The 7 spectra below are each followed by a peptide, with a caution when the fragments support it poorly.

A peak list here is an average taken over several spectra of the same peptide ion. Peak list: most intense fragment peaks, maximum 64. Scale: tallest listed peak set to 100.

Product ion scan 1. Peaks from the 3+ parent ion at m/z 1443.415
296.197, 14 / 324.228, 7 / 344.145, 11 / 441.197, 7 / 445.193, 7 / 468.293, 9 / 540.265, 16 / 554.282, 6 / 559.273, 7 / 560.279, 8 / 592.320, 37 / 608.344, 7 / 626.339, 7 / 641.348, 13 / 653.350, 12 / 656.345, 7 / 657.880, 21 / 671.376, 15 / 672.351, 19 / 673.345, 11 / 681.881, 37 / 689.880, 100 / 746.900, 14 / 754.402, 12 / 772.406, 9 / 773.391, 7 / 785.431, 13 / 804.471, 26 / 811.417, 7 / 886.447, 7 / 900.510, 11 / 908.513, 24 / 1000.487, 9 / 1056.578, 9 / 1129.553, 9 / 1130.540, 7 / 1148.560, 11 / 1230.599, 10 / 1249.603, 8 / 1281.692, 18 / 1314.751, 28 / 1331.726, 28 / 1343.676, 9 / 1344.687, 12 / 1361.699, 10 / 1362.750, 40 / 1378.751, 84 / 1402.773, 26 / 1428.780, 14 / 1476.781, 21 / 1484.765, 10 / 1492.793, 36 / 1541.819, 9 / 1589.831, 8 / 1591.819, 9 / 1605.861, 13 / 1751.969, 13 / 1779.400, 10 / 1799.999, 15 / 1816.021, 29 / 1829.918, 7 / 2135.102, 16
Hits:
1. LTVEDLTGGNFTITNGGVFGSLMSTPIINPPQSAILGM[Oxidation]HAIK [high, 90%]
Theoretical neutral mass: 4327.2232 Da | Protein: Dihydrolipoyllysine-residue succinyltransferase component of 2-oxoglutarate dehydrogenase complex (sucB, P0AFG6) | Stretches of unproven order: L1-L6, F11-I13, T14-L22, M23-T25, P26-I27, P31-Q32, S33-I35, G37-M38, H39-K42
Assignments: 468.293 y4, 672.351 y6, 785.431 y7, 1056.578 y10, 1281.692 y12, 641.348 y12++, 1378.751 y13, 689.880 y13++, 1492.793 y14, 746.900 y14++, 1605.861 y15, 1816.021 y17, 908.513 y17++, 2135.102 y20, 671.376 b6, 772.406 b7, 886.447 b9, 1000.487 b10, 1361.699 b13, 608.344 y6-CH4SO, 1314.751 y13-CH4SO, 657.880 y13-CH4SO++, 1428.780 y14-CH4SO, 296.197 b3-H2O, 540.265 b5-H2O, 653.350 b6-H2O, 754.402 b7-H2O, 811.417 b8-H2O, 1129.553 b11-H2O, 1130.540 b11-NH3, 1230.599 b12-H2O, 1343.676 b13-H2O, 1344.687 b13-NH3, 324.228 int PII, 344.145 int VED, 445.193 int TVED, 673.345 y6 iso1

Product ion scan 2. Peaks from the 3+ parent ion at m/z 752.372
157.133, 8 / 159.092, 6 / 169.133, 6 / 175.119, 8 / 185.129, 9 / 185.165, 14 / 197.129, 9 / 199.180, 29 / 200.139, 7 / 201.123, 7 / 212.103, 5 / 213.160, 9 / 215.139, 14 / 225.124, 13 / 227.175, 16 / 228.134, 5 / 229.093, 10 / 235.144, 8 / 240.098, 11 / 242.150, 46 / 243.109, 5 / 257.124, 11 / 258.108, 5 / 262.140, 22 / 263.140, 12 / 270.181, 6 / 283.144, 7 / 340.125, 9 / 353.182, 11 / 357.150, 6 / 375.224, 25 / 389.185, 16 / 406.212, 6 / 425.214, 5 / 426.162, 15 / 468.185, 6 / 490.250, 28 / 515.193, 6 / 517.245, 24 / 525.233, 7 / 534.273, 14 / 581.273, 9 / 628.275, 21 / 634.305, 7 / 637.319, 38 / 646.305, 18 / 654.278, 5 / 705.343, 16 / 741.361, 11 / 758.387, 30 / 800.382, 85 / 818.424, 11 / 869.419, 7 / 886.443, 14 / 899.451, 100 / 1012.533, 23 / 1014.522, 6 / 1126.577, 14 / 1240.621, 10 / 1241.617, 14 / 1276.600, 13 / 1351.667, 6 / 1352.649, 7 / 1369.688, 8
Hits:
1. LQM[Oxidation]QQLQQN[Deamidated]NIVYFDLDK [high, 85%]
2. LQM[Oxidation]QQLQQNN[Deamidated]IVYFDLDK [very low, 10%]
Theoretical neutral mass: 2254.0940 Da | Protein: Peptidoglycan-associated lipoprotein (pal, P0A912) | Stretches of unproven order: L1-Q2, Q5-L6, Q8-N9, D17-K18
Assignments for the first candidate: 262.140 y2, 375.224 y3, 490.250 y4, 637.319 y5, 800.382 y6, 899.451 y7, 1012.533 y8, 1126.577 y9, 242.150 b2, 389.185 b3, 517.245 b4, 758.387 b6, 886.443 b7, 1352.649 y11-NH3, 225.124 b2-NH3, 628.275 b5-NH3, 741.361 b6-NH3, 869.419 b7-NH3, 185.165 int IV-CO, 200.139 int NI-CO, 213.160 int IV, 228.134 int NI, 235.144 int VY-CO, 257.124 int QQ, 263.140 int VY, 426.162 int YFD, 525.233 int VYFD

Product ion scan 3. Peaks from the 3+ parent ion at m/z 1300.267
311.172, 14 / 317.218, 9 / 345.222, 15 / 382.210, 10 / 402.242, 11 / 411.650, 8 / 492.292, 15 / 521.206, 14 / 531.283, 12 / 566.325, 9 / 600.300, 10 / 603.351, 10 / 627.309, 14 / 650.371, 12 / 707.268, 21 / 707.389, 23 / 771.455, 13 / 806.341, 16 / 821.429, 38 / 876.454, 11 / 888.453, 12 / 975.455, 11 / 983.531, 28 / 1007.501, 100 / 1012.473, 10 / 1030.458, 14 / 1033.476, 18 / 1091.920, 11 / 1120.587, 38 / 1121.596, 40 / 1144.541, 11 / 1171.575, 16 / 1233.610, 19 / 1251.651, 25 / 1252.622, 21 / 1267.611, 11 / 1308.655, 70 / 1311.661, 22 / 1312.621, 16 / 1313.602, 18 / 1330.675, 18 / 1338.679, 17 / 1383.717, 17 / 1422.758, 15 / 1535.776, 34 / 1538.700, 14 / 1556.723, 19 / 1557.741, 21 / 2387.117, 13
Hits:
1. LMPN[Deamidated]VAAFNSDNPAN[Deamidated]PYMEGEVNLGMIWNGSAFVAR [low, 45%]
2. LMPN[Deamidated]VAAFN[Deamidated]SDNPANPYMEGEVNLGMIWNGSAFVAR [very low, 15%]
3. LMPN[Deamidated]VAAFNSDNPANPYMEGEVN[Deamidated]LGMIWNGSAFVAR [very low, 10%]
4. LMPN[Deamidated]VAAFNSDN[Deamidated]PANPYMEGEVNLGMIWNGSAFVAR [very low, 10%]
Assignments for the first candidate: 345.222 y3, 492.292 y4, 650.371 y6, 707.389 y7, 821.429 y8, 1007.501 y9, 1120.587 y10, 1251.651 y11, 1308.655 y12, 1535.776 y14, 975.455 y18++, 1312.621 y24++, 627.309 b6, 1233.610 y11-H2O, 521.206 int PYME, 707.268 int PYMEGE, 1121.596 y10 iso1

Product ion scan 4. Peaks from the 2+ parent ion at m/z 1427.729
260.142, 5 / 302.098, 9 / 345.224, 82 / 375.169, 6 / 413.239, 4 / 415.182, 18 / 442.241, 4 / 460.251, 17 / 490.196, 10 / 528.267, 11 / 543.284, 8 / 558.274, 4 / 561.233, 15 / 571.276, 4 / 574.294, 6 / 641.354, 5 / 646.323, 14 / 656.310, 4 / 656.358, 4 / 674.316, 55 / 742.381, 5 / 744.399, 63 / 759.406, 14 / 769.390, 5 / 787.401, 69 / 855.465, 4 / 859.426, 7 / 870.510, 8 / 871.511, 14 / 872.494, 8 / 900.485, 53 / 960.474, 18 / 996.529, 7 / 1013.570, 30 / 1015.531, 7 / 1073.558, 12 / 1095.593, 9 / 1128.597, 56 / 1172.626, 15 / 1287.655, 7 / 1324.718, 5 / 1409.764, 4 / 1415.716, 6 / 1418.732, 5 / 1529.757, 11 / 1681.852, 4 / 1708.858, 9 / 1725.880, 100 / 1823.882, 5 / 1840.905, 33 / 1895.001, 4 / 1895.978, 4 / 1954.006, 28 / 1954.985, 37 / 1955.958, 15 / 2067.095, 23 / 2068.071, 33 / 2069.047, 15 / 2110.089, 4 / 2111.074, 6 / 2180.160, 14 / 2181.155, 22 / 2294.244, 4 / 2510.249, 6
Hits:
1. MKDDAIIILDPVN[Deamidated]QDVITDGLNN[Deamidated]GIR [very high, 99%]
Theoretical neutral mass: 2853.4430 Da | Protein: Aspartate-semialdehyde dehydrogenase (asd, P0A9Q9) | Stretches of unproven order: M1-K2, P11-V12, G20-L21, G24-R26
Assignments: 345.224 y3, 460.251 y4, 574.294 y5, 744.399 y7, 859.426 y8, 960.474 y9, 1073.558 y10, 1172.626 y11, 1287.655 y12, 1415.716 y13, 1954.985 y18, 2068.071 y19, 2181.155 y20, 260.142 b2, 375.169 b3, 490.196 b4, 561.233 b5, 674.316 b6, 787.401 b7, 900.485 b8, 1013.570 b9, 1128.597 b10, 1324.718 b12, 2111.074 b19, 2510.249 b23, 442.241 y4-H2O, 1708.858 y16-H2O, 1823.882 y17-H2O, 656.310 b6-H2O, 769.390 b7-H2O, 646.323 a6, 759.406 a7, 872.494 a8, 1418.732 p-H2O++, 302.098 int DDA, 413.239 int DAII, 415.182 int DDAI, 1955.958 y18 iso1, 2069.047 y19 iso1

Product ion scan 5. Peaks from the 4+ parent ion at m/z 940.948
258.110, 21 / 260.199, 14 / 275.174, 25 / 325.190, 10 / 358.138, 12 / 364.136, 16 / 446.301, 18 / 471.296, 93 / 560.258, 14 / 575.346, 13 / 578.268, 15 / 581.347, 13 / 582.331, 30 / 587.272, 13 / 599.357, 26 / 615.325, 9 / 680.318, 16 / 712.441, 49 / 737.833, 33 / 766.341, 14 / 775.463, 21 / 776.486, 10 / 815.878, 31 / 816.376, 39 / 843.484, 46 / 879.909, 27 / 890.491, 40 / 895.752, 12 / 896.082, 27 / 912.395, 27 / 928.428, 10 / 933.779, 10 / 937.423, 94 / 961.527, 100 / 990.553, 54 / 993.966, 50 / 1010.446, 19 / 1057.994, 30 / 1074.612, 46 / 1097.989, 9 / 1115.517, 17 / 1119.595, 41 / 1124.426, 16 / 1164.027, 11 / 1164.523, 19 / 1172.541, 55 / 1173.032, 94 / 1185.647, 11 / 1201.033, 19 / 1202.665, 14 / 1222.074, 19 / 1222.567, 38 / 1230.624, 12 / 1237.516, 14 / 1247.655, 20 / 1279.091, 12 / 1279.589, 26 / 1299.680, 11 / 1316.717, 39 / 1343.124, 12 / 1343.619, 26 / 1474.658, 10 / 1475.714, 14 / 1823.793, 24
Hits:
1. MFNRPNRNDVDDGVQDIQN[Deamidated]DVN[Deamidated]QLADSLESVLK [very high, 99%]
Theoretical neutral mass: 3759.7646 Da | Protein: Uncharacterized protein YgaM (ygaM, P0ADQ7) | Stretches of unproven order: M1-D11, S27-L28, S30-V31, L32-K33
Assignments: 260.199 y2, 446.301 y4, 575.346 y5, 775.463 y7, 890.491 y8, 961.527 y9, 1074.612 y10, 1202.665 y11, 680.318 b11++, 1474.658 b12, 737.833 b12++, 766.341 b13++, 815.878 b14++, 879.909 b15++, 937.423 b16++, 993.966 b17++, 1057.994 b18++, 1115.517 b19++, 1173.032 b20++, 1222.567 b21++, 1185.647 y11-NH3, 1299.680 y12-H2O, 1164.027 b20-H2O++, 816.376 b14++ iso1, 1164.523 b20-H2O++ iso1

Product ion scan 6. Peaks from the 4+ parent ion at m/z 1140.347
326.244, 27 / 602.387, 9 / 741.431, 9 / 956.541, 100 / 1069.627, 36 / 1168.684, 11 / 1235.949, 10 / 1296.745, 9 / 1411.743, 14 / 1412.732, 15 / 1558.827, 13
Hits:
1. LLVMGGGIIGLEM[Oxidation]GTVYHALGSQIDVVEMFDQVIPAADKDIVK [low, 40%]
2. LLVMGGGIIGLEMGTVYHALGSQIDVVEM[Oxidation]FDQVIPAADKDIVK [very low, 20%]
Assignments for the first candidate: 602.387 y5, 956.541 y9, 1069.627 y10, 1168.684 y11, 1296.745 y12, 1558.827 y14, 326.244 b3, 741.431 b8

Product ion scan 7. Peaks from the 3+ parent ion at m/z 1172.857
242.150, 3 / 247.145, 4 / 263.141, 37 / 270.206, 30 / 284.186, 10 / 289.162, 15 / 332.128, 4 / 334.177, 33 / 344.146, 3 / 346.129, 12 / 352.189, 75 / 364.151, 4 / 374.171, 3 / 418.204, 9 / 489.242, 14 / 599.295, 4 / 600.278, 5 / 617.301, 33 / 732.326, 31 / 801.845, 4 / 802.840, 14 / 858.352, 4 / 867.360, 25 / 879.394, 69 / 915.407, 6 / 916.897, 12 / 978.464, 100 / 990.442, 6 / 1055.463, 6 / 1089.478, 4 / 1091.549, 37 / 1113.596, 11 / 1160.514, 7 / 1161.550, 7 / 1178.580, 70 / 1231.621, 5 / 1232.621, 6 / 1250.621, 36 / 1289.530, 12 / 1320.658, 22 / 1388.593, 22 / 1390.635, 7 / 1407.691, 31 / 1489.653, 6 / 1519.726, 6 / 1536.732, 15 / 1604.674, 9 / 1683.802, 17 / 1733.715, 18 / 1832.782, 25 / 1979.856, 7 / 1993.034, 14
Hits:
1. MAEEFGLHGGMEVTDEVFESAASIVFDQ[Deamidated]AENR [moderate, 75%]
2. MAEEFGLHGGMEVTDEVFESAASIVFDQAEN[Deamidated]R [very low, 10%]
Protein: Ornithine carbamoyltransferase subunit I (argI, P04391)
Assignments for the first candidate: 289.162 y2, 418.204 y3, 489.242 y4, 332.128 b3, 915.407 b8, 1289.530 b12, 1388.593 b13, 1489.653 b14, 1604.674 b15, 802.840 b15++, 1733.715 b16, 867.360 b16++, 1832.782 b17, 916.897 b17++, 1979.856 b18, 600.278 y5-H2O, 1161.550 y10-H2O, 858.352 b16-H2O++, 344.146 int DEV, 346.129 int TDE, 364.151 int FES

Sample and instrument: Biological source: Escherichia coli. Fragmentation: HCD.